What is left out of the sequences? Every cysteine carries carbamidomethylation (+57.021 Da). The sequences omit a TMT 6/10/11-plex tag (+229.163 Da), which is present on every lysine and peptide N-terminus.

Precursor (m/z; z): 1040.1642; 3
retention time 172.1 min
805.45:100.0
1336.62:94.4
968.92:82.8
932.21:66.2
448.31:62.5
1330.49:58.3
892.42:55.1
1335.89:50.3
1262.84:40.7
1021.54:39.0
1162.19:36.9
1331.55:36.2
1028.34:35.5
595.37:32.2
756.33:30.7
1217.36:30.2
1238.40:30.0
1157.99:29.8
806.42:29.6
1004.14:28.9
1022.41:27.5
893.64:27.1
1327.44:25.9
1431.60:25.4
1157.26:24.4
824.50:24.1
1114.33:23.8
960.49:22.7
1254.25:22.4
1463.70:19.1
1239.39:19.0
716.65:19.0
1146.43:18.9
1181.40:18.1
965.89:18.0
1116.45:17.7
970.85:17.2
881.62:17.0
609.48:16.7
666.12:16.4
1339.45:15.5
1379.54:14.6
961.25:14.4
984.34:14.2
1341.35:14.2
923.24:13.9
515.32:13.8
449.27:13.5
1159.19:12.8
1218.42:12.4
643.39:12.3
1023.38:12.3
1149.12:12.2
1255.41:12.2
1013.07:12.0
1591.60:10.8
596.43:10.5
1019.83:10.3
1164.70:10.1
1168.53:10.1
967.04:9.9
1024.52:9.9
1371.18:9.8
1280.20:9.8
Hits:
  TIAQIGDSMALTCSTTGCESPLFSWR (confident)
Theoretical neutral mass: 3117.4772 Da
Matched intensity: 61%
Bonds covered: 17 of 25
Residues the ladder does not order: T1-A3, G6-M9, S14-T15, P21-L22, W25-R26
Explained peaks:
y6 805.45
b23^2 1336.62
b16-18^2 932.21
y3 448.31
b11 1330.49
y7 892.42
b22^2 1262.84
y8 1021.54
b11 isotope 1331.55
y4 595.37
b5 756.33
b10 1217.36
y10 1238.40
b20^2 1157.99
y6 isotope 806.42
y8 isotope 1022.41
b12 1431.60
b19^2 1114.33
b17-18^2 960.49
b25-18^2 1463.70
y10 isotope 1239.39
b9 1146.43
y9 1181.40
b15-18^2 881.62
y11 1339.45
b24^2 1379.54
b3 515.32
y3 isotope 449.27
b10 isotope 1218.42
b4 643.39
b13 1591.60
y4 isotope 596.43

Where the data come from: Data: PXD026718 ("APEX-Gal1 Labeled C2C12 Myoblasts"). Derived from Mus musculus. Experimental condition: strain: C2C12; material: myoblast cells; treatment: APEX-galectin-1 proximity labeling; extract: streptavidin enrichment of biotinylated proteins. Protease for the digest: trypsin. Instrument = Orbitrap Fusion; fragmentation = CID. Low-resolution MS/MS; allow 0.5 m/z on fragment masses.